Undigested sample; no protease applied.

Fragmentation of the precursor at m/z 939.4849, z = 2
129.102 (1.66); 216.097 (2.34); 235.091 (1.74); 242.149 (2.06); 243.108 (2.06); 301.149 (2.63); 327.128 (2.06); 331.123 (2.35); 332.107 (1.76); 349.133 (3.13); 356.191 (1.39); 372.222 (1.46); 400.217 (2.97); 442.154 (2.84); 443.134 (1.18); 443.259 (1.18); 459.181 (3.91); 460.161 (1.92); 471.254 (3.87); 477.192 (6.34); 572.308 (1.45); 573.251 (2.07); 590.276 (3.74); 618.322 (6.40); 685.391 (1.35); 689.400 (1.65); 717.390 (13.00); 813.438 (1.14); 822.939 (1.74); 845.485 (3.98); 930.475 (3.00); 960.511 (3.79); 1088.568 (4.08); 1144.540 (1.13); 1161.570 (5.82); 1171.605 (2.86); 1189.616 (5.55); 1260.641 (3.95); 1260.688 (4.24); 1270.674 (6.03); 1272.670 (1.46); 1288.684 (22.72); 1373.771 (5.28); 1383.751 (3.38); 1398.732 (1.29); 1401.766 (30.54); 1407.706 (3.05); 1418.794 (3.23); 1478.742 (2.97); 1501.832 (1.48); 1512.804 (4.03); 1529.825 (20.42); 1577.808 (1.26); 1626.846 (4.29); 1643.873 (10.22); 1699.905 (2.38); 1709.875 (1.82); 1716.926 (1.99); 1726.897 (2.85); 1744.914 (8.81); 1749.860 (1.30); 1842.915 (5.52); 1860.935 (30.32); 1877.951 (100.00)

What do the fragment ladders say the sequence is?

With a charge of 2+, the precursor at m/z 939.4849 amounts to 1876.955 Da as a neutral molecule.

y ladder (C-terminus first), start = water + proton (19.018):
y2 235.091: +216.073 = a gap that may be D + T, or E + S (this step gives no order)
y3 349.133: +114.042 = N
y4 477.192: +128.059 = Q
y5 590.276: +113.084 = L/I
y 1161.570: +571.294 = a stretch that the mass alone does not identify
y 1260.641: +99.071 = V
y 1407.706: +147.065 = F
y 1478.742: +71.036 = A
y 1577.808: +99.066 = V
y 1749.860: +172.052 = a gap that may be D + G (this step gives no order)
Whole peptide (MH+) minus the last y ion: 128.10 = K

b ions: N-terminus first, starting mass one proton (1.007):
b 301.149: +300.142 = a gap that may be H + Y, or N + W (this step gives no order)
b 400.217: +99.068 = V
b 471.254: +71.037 = A
b 618.322: +147.068 = F
b 717.390: +99.068 = V
b 845.485: +128.095 = K
b 960.511: +115.026 = D
b 1088.568: +128.057 = Q
b 1189.616: +101.048 = T
b 1288.684: +99.068 = V
b 1401.766: +113.082 = L/I
b 1529.825: +128.059 = Q
b 1643.873: +114.048 = N
b 1744.914: +101.041 = T
Whole peptide (MH+, less water) minus the last b ion: 115.04 = D

These singly charged ions give only part of the sequence: K(172.052 Da)VAFVKDQTVLQNTD. L = Leu or Ile.

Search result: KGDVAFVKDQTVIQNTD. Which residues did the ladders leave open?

Gap 172.052 -> GD (172.048)
Total: 1876.953 Da calculated, 1876.955 Da from the precursor.

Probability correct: 0.99
Marked peaks:
m/z 1877.951: p
m/z 1401.766: b13
m/z 1288.684: b12
m/z 1529.825: b14
m/z 717.390: b7
m/z 1643.873: b15
m/z 1744.914: b16
m/z 618.322: b6
m/z 477.192: y4
m/z 1270.674: b12-H2O
m/z 1161.570: y10
m/z 1189.616: b11
m/z 1373.771: a13
m/z 1626.846: b15-NH3
m/z 1260.688: a12
m/z 1088.568: b10
m/z 1512.804: b14-NH3
m/z 845.485: b8
m/z 1260.641: y11
m/z 459.181: y4-H2O
m/z 471.254: b5
m/z 960.511: b9
m/z 590.276: y5
m/z 1383.751: b13-H2O
m/z 349.133: y3
m/z 1407.706: y12
m/z 930.475: p-H2O 2+
m/z 1478.742: y13
m/z 400.217: b4
m/z 1171.605: b11-H2O
m/z 1726.897: b16-H2O
m/z 301.149: b3
m/z 331.123: y3-H2O
m/z 216.097: internal-NT
m/z 573.251: y5-NH3
m/z 242.149: internal-IQ
m/z 243.108: internal-QN
m/z 1716.926: a16
m/z 460.161: y4-NH3
m/z 332.107: y3-NH3
m/z 235.091: y2
m/z 1501.832: a14
m/z 372.222: a4
m/z 356.191: internal-IQN
m/z 1749.860: y16
m/z 1577.808: y14
m/z 443.259: a5
m/z 813.438: b15-H2O 2+
m/z 1144.540: y10-NH3